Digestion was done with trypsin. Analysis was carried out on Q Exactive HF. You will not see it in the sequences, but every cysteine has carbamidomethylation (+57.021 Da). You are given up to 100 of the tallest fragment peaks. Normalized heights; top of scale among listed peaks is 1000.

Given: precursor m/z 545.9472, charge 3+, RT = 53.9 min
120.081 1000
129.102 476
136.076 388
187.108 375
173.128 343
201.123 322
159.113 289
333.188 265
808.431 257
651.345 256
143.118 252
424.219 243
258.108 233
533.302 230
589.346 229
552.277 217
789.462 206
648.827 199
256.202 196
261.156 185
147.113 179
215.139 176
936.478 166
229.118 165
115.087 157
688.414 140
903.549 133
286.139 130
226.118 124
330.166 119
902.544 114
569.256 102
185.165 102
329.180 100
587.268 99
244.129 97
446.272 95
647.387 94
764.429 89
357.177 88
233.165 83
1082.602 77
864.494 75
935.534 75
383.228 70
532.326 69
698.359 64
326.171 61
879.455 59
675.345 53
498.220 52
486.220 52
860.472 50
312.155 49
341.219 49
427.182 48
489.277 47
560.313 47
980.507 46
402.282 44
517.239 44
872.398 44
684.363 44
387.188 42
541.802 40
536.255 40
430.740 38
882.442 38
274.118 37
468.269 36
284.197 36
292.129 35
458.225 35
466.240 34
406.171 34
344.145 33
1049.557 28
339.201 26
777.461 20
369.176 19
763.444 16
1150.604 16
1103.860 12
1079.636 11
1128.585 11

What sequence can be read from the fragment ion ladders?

Converting the precursor at m/z 545.9472 (3+) to neutral mass gives 1634.820 Da.

From the C-terminus, the y series, with water plus one proton (19.018) as its origin:
y1 147.113: +128.095 = K
y2 261.156: +114.043 = N
y3 424.219: +163.063 = Y
y4 552.277: +128.058 = Q
y5 651.345: +99.068 = V
y6 764.429: +113.084 = L/I
y7 879.455: +115.026 = D
y8 936.478: +57.023 = G
y9 1049.557: +113.079 = L/I
y10 1150.604: +101.047 = T
Step from the final y ion to the whole peptide (MH+): 485.22 = an unassigned stretch

Here is the b series, read from the N-terminus and starting from a proton (1.007):
b ion 258.108: +257.101 = a gap consistent with A + W, or C(+57.02) + P, or E + Q
b ion 357.177: +99.069 = V
b ion 486.220: +129.043 = E
b ion 587.268: +101.048 = T
b ion 872.398: +285.130 = a gap consistent with E + R, or V + W

Reading, N- to C-terminus: {257.101}VETLGDLVQYNK (unresolved stretches are given as masses). Mass does not tell L from I, so L stands for either.

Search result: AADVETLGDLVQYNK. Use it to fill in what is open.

- AAD: calculated 257.101, observed 257.101
Whole peptide: calculated 1634.815 Da, measured 1634.820.

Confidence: high, 99%
What each peak is: y1 147.113 | y2 261.156 | y3 424.219 | y4 552.277 | y5 651.345 | y6 764.429 | y7 879.455 | y8 936.478 | y9 1049.557 | y10 1150.604 | b3 258.108 | b4 357.177 | b5 486.220 | b6 587.268 | b9 872.398 | y1-H2O 129.102 | y2-NH3 244.129 | b6-H2O 569.256 | a2 115.087 | a4 329.180 | a5 458.225 | ADV internal 286.139 | VET-H2O internal 312.155 | VET internal 330.166 | LVQ internal 341.219 | DVE internal 344.145 | TLGD internal 387.188 | QYN internal 406.171 | Imm-Y 136.076